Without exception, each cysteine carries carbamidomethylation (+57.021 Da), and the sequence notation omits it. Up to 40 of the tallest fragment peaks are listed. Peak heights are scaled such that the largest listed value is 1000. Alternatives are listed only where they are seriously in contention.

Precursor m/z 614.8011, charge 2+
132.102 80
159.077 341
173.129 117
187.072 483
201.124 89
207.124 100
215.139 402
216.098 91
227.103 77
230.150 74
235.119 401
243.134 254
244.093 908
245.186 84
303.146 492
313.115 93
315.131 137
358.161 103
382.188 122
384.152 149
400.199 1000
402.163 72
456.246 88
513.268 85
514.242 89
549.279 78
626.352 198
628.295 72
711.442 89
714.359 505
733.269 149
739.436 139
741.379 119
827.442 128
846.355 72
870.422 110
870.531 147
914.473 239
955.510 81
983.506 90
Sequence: DAGASISLNPHF
Confidence in the match: 99%
Chemical formula: C54H81N15O18; Error: -0.6 ppm; Matched intensity: 67%; Bonds covered: 8 of 11; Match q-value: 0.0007; Precursor neutral mass: 1227.588 Da; Residues the ladder does not order: D1-A2, S7-L8, H11-F12
Explained peaks:
159.077	a2
173.129	int(SI-CO)
187.072	b2
201.124	int(SI)
207.124	int(PH-CO)
216.098	a3
235.119	int(PH)
244.093	b3
303.146	y2
315.131	b4
382.188	y3-H2O
384.152	b5-H2O
400.199	y3
402.163	b5
514.242	y4
714.359	y6
827.442	y7
914.473	y8

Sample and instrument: Species sampled: Caenorhabditis elegans. The sample: strain: syp-4::ha(ie29); gfp::cosa-1(meIs8); genotype: HA-tagged SYP-4, GFP-tagged COSA-1; material: meiotic nuclei from germline; time: young adult (48 hours after L1); medium: peptone-enriched nematode growth medium with E. coli OP50; treatment: bait: anti-HA antibody (SYP-4::HA); extract: anti-HA immunoprecipitation, in-gel digestion. Protease: chymotrypsin.